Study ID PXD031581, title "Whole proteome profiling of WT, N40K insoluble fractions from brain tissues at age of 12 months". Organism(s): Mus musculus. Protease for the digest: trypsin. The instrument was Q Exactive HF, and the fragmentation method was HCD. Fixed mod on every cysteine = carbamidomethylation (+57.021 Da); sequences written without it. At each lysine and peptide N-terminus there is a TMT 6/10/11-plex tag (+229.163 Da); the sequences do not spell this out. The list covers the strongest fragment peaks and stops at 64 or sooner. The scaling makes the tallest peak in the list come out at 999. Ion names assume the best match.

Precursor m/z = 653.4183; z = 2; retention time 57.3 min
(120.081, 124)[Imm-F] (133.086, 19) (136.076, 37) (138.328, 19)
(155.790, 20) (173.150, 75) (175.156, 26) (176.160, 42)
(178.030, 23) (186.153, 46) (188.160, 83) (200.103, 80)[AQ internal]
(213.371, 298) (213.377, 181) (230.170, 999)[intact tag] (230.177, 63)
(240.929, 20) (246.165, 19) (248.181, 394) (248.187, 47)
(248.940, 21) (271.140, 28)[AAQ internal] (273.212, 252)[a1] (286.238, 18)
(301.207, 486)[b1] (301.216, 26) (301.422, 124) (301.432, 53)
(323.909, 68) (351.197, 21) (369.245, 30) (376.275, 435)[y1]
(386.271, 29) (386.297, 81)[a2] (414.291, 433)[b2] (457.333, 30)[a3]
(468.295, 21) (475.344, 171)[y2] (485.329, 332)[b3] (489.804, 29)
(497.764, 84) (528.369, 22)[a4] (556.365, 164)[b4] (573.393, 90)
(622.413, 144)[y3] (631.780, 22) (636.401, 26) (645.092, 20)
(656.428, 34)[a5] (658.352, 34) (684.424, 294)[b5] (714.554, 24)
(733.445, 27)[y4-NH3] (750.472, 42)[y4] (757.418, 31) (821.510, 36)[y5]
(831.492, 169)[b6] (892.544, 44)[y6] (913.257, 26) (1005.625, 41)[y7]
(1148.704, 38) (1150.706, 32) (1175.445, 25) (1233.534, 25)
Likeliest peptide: ALAAQFVK
Estimated confidence: firm
Calculated mass: 1304.8222 Da
Backbone bonds with an ion: 7 of 7
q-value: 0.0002
Source protein: Meiosis regulator and mRNA stability factor 1 (Marf1, Q8BJ34)
Residues: 1328-1335
Species: Mus musculus
Residues whose order the peaks leave open: none